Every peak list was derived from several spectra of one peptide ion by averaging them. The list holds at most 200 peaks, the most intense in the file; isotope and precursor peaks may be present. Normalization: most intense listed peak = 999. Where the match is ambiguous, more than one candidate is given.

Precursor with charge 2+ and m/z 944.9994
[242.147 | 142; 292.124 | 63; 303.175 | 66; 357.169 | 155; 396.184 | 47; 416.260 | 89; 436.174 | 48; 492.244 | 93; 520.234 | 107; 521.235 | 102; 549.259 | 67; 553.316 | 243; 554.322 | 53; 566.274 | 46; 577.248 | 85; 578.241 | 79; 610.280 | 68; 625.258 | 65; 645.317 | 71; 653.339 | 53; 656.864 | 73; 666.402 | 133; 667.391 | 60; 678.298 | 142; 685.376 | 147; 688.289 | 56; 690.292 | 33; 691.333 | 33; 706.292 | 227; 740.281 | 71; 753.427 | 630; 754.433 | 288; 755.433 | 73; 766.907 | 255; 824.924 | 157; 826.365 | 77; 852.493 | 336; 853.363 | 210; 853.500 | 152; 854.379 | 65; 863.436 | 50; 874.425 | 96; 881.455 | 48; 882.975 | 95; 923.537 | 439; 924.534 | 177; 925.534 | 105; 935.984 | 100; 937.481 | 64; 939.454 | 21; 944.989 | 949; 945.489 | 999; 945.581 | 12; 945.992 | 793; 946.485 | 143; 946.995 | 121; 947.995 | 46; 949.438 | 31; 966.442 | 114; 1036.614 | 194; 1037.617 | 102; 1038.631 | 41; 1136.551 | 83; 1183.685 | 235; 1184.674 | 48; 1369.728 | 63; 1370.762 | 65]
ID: GALDYGEFLAVSLHLQR
Certainty: very strong, 99%
Modifications: none | Bonds covered: 13 of 16 | Residues the ladder does not order: G1-L3, Q16-R17
Marked peaks:
242.147,b3
303.175,y2
357.169,b4
416.260,y3
492.244,a5
520.234,b5
549.259,a6
553.316,y4
554.322,y4 13C
577.248,b6
656.864,y11²⁺
666.402,y5
678.298,a7
685.376,y12²⁺
688.289,b7-H2O
706.292,b7
753.427,y6
754.433,y6 13C
755.433,y6 13C2
766.907,y13²⁺
852.493,y7
853.363,b8
853.500,y7 13C
854.379,b8 13C
923.537,y8
924.534,y8 13C
925.534,y8 13C2
935.984,precursor-H2O²⁺
944.989,precursor²⁺
945.489,precursor²⁺ 13C
945.992,precursor²⁺ 13C2
946.485,precursor²⁺ 13C3
966.442,b9
1036.614,y9
1037.617,y9 13C
1038.631,y9 13C2
1136.551,b11
1183.685,y10
1184.674,y10 13C
1369.728,y12

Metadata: Taxonomy: Zea mays. Fragmentation = CID.